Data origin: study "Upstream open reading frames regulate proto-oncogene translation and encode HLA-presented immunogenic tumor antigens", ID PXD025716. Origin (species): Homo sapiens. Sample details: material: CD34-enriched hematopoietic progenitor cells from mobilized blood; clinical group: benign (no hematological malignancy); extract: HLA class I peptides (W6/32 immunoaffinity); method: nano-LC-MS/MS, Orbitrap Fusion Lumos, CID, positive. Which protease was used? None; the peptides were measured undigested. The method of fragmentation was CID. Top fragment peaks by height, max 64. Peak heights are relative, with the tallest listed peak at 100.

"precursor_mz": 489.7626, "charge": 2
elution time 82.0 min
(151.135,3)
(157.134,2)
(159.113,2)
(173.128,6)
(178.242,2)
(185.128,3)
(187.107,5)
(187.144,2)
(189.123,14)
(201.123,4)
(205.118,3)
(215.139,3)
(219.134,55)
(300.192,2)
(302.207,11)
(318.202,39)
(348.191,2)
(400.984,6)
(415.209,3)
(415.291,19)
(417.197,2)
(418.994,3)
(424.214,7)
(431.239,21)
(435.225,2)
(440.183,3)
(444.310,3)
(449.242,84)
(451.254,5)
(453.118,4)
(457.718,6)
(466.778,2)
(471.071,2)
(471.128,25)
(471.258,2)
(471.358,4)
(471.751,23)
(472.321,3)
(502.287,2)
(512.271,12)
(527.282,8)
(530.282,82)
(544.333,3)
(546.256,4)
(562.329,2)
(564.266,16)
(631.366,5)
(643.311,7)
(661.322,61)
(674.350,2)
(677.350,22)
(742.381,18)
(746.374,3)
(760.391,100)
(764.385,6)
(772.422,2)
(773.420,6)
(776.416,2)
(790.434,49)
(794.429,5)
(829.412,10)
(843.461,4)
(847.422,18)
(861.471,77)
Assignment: TLSDIMVSL
Conf.: almost certain, 99%
Lower-ranked matches: none in contention
Modifications: none; Theoretical neutral mass: 977.5103 Da; Mass error: +0.3 ppm; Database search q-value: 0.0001; From protein: Testis-expressed protein 10 (TEX10, Q9NXF1); Taxon: Homo sapiens; Residues the ladder does not order: T1-L2
Fragment ions:
* 159.113 = internal-VS-CO
* 187.107 = internal-VS
* 187.144 = a2
* 201.123 = y2-H2O
* 215.139 = b2
* 219.134 = y2
* 300.192 = y3-H2O
* 318.202 = y3
* 417.197 = b4
* 449.242 = y4
* 502.287 = a5
* 512.271 = b5-H2O
* 530.282 = b5
* 562.329 = y5
* 643.311 = b6-H2O
* 661.322 = b6
* 677.350 = y6
* 742.381 = b7-H2O
* 746.374 = y7-H2O
* 760.391 = b7
* 764.385 = y7
* 829.412 = b8-H2O
* 847.422 = b8
Apparently also in the isolation window: ALYSELLAV (2+), giving b2 185.128, y2 189.123, y3 302.207, b3 348.191, y4 415.291, b4 435.225, y5 544.333, b5 564.266, y6 631.366, b7 790.434, y7 794.429, b8 861.471